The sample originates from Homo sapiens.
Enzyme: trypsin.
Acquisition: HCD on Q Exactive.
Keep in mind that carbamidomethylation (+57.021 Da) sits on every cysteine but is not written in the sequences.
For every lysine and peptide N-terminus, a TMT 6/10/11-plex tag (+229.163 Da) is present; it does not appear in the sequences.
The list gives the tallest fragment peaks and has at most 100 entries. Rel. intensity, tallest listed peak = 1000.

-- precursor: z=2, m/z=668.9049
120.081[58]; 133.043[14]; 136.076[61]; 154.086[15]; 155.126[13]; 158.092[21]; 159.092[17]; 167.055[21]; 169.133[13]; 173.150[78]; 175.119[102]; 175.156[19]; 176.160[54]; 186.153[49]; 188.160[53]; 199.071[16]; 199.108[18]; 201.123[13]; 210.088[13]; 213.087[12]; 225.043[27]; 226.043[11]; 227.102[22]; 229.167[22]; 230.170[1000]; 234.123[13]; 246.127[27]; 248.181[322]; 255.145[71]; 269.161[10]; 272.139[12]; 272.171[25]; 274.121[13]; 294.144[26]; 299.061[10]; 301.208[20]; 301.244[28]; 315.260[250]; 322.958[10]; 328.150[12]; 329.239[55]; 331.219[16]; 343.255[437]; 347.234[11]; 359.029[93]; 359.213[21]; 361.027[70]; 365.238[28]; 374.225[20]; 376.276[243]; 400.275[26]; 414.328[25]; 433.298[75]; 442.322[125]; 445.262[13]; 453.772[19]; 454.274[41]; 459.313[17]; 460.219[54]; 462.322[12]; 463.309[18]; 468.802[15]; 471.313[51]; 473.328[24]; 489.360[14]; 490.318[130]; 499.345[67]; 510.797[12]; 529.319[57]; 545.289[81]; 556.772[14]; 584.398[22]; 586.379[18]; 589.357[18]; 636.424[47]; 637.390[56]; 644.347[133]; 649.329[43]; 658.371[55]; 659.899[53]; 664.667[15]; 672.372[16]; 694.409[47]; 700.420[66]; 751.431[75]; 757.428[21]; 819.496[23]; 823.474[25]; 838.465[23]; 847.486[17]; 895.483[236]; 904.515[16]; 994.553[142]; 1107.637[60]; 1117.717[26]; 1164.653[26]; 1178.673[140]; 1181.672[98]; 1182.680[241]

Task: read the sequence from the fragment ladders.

Converting the precursor at m/z 668.9049 (2+) to neutral mass gives 1335.795 Da.

The y ladder begins at 19.018 (water plus a proton) and is read from the C-terminus:
y1 376.276: +357.258 = K(+229.16)
y2 433.298: +57.022 = G
y3 490.318: +57.020 = G
y4 637.390: +147.072 = F
y5 694.409: +57.019 = G
y6 751.431: +57.022 = G
y7 838.465: +87.034 = S
y8 895.483: +57.018 = G
y9 994.553: +99.070 = V
Subtracting the last y ion from MH+: 342.25 = L/I with the terminal +229.16

b ladder as read from the N-terminus, with a proton (1.007) as the base:
b1 343.255: +342.248 = L/I with the terminal +229.16
b2 442.322: +99.067 = V
b3 499.345: +57.023 = G
b4 586.379: +87.034 = S
b? 700.420: +114.041 = a gap consistent with N, or G + G
b? 847.486: +147.066 = F
b? 904.515: +57.029 = G
MH+ minus water minus the last b ion: 414.28 = perhaps G + K(+229.16) (order unknown)

matched_peptide = LVGSGGFGGK; calculated_mass = 1335.792 Da. The masses do not tell L from I, so that choice is not read from the ladders.

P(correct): 0.99
Fragment assignments: 230.170 tag ion | 343.255 b1+ | 315.260 a1+ | 376.276 y1+ | 895.483 y8+ | 994.553 y9+ | 490.318 y3+ | 442.322 b2+ | 751.431 y6+ | 433.298 y2+ | 499.345 b3+ | 700.420 b6+ | 120.081 imm F | 637.390 y4+ | 659.899 parent-H2O++ | 694.409 y5+ | 414.328 a2+ | 819.496 a7+ | 838.465 y7+ | 586.379 b4+ | 847.486 b7+ | 904.515 b8+